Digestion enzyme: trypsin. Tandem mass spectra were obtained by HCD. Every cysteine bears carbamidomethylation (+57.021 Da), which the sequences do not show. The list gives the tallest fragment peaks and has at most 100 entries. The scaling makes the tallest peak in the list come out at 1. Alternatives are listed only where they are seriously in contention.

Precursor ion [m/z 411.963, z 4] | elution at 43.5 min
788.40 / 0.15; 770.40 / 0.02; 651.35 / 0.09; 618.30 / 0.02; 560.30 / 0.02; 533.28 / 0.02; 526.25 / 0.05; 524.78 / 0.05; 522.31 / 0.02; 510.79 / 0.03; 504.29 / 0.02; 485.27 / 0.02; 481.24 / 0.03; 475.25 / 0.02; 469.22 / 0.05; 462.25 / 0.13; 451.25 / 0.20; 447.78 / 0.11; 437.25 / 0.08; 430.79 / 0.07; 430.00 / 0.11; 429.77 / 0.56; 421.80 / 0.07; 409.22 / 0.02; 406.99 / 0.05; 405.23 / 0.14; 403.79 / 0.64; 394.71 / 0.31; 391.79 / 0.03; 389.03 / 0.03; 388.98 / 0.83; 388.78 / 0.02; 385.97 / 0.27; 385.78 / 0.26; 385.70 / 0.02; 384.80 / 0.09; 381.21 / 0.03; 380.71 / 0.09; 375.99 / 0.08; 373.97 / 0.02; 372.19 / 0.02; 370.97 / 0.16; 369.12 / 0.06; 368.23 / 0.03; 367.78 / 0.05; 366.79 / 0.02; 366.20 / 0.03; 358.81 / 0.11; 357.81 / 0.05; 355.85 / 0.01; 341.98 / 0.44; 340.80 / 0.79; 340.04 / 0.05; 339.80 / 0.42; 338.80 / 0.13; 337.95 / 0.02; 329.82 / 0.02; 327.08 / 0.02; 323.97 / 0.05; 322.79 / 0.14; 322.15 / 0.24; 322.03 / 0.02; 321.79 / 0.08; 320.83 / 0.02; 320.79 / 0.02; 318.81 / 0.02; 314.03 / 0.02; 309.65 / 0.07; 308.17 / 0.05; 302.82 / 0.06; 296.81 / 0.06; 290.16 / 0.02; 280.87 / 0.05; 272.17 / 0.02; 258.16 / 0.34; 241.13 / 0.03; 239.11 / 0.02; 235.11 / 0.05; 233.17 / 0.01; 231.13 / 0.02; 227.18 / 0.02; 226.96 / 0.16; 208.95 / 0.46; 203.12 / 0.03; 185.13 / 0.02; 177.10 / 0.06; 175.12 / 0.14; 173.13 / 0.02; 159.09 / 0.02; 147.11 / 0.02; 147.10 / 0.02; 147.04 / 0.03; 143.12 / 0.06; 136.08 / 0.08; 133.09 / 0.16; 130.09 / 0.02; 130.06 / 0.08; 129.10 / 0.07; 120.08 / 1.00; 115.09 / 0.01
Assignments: 175.12: y1 +R, 322.15: y2 +M[+15.9949], 469.22: y3 +F, 235.11: y3++, 526.25: y4 +G, 308.17: b3 +GIH, 409.22: b4 +T, 522.31: b5 +L, 651.35: b6 +E, 788.40: b7 +H, 394.71: b7++, 451.25: b8++ +L, 524.78: b9++ +F, 560.30: b10++ +A, 258.16: y2-CH4SO, 405.23: y3-CH4SO, 203.12: y3-CH4SO++, 462.25: y4-CH4SO, 533.28: y5-CH4SO, 290.16: b3-H2O, 504.29: b5-H2O, 770.40: b7-H2O, 385.70: b7-H2O++, 143.12: a2, 481.24: internal HTLE, 120.08: immonium F
Interpretation: GIHTLEHLFAGFM[+15.9949]R [confident, 99%]
Modified residues: oxidation on M13
Elemental formula: C75H113N21O19S
Calculated monoisotopic mass: 1643.8242 Da
Explained intensity: 29%
Backbone bonds with an ion: 11 of 13
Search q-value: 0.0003